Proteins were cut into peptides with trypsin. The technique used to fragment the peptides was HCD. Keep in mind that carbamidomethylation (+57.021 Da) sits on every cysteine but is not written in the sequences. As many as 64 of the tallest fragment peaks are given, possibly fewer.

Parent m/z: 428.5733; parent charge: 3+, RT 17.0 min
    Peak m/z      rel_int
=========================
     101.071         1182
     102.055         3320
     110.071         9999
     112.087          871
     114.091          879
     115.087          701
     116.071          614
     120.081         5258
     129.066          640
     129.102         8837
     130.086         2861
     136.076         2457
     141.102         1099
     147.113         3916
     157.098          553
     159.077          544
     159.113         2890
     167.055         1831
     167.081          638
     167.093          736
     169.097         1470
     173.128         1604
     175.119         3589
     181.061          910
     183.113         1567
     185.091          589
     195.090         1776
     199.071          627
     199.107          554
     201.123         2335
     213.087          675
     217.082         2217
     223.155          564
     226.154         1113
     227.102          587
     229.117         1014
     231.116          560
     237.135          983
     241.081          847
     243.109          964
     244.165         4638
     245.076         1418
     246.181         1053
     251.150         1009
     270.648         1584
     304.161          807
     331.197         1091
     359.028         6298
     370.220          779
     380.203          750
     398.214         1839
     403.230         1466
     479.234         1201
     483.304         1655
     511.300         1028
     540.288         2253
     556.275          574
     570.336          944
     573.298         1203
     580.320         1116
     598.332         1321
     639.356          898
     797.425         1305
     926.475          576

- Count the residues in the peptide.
  Residues: 12.

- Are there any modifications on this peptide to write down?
  Negative.

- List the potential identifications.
  RPGSLSLNQSPK (confidence 0.99)

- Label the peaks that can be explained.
  101.071,immonium Q
112.087,immonium R-NH3
129.102,y(1)-H2O
130.086,y(1)-NH3
147.113,y(1)
157.098,y(3)-H2O++
226.154,y(2)-H2O
237.135,b(2)-NH3
244.165,y(2)
331.197,y(3)
370.220,a(4)
380.203,b(4)-H2O
398.214,b(4)
483.304,a(5)
511.300,b(5)
556.275,y(5)-NH3
570.336,a(6)
573.298,y(5)
580.320,b(6)-H2O
598.332,b(6)

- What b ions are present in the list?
  b4, b5 and b6.

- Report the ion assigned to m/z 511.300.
  m/z 511.300 = b(5); the first 5 residues (RPGSL), charge 1+.

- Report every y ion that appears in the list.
  y1, y2, y3 and y5.

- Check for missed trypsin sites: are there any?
  No.